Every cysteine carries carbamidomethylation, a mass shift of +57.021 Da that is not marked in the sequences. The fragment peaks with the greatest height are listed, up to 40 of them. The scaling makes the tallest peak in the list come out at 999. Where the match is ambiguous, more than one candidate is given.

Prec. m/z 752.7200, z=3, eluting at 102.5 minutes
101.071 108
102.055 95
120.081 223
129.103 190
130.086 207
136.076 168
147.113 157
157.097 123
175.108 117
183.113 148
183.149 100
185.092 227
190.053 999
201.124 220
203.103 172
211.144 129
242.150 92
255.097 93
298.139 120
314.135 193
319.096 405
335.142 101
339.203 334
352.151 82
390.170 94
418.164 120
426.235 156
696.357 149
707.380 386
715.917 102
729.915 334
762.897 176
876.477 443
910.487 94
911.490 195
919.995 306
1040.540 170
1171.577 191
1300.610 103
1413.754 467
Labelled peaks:
ion	m/z
Q immonium	101.071
E immonium	102.055
y(1)-18	129.103
y(1)-17	130.086
y(1)	147.113
internal SP-28	157.097
internal PL-28	183.149
internal SP	185.092
b(1)	190.053
internal PL	211.144
internal LQ	242.150
b(2)-64	255.097
b(2)	319.096
internal PLQ	339.203
a(3)	390.170
b(3)	418.164
internal SPLQ	426.235
y(12)^2	707.380
y(13)-17^2	762.897
y(15)^2	876.477
y(16)^2	919.995
y(12)	1413.754
Match: (ac)-M(ox)EVSPLQPVNENMQVNKIK
How sure: 0.90
Next best: none in contention
Mods: acetylation on the N-terminus and oxidation on M1
Elemental formula: C96H162N26O32S2
Monoisotopic mass: 2255.1290 Da
Error: +4.1 ppm
Matched intensity: 65%
Bonds covered: 6 of 18
Protein: DNA topoisomerase 2-alpha (TOP2A, P11388)
Location: 1-19
Taxon: Homo sapiens

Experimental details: Species of origin: Homo sapiens. Sample details: strain: K562; material: nuclear fraction; extract: total protein; method: nanoLC-MS/MS Q Exactive Plus, data-dependent. The digestion used trypsin. Peptides were fragmented with HCD.